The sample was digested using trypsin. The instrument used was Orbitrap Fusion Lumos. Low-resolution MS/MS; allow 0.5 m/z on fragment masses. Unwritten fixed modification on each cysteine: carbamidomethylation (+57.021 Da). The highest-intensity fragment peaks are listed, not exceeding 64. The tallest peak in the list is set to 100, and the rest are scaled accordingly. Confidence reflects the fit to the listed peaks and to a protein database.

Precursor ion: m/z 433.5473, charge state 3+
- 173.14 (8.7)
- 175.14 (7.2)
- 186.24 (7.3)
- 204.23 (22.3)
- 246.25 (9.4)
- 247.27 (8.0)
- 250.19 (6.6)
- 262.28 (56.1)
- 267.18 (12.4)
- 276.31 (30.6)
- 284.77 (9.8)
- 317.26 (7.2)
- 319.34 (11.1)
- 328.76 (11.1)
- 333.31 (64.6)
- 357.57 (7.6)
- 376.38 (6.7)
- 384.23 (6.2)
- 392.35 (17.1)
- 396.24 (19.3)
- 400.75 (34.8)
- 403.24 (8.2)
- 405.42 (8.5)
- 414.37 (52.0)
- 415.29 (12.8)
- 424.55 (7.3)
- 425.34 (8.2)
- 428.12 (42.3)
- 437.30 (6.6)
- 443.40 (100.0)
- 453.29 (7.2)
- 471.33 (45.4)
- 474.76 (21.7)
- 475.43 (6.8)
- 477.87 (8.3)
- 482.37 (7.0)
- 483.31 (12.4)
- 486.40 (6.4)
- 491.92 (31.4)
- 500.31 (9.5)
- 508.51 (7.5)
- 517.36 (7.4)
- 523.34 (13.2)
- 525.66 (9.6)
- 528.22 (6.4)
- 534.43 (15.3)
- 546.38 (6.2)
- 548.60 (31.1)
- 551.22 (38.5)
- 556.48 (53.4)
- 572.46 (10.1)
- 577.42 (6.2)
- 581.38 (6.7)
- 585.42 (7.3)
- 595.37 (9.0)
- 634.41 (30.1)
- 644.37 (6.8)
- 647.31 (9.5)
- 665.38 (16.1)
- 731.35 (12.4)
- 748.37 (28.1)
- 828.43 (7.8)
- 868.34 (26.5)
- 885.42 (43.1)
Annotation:
y2 +GK 204.23
y3 +L 317.26
y4 +P 414.37
y5 +G 471.33
y6 +Y 634.41
y7 +N 748.37
y10^2 +EFH 581.38
b2 +HE 267.18
b4 +FH 551.22
b4^2 276.31
b5 +N 665.38
b5^2 333.31
b6 +Y 828.43
b8^2 +GP 491.92
b9^2 +L 548.60
y2-H2O 186.24
y10-H2O^2 572.46
b5-H2O 647.31
a4 523.34
b3-H2O or y4-H2O 396.24
y8^2 or b7^2 443.40
b7 or y8 885.42
y4 isotope 415.29
Leading candidate: HEFHNYGPLGK
Est. probability: 0.99
Formula: C60H83N17O16
Matched intensity: 54%
Cleavages seen: 8 of 10
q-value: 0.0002
Residues whose order the peaks leave open: F3-H4, G10-K11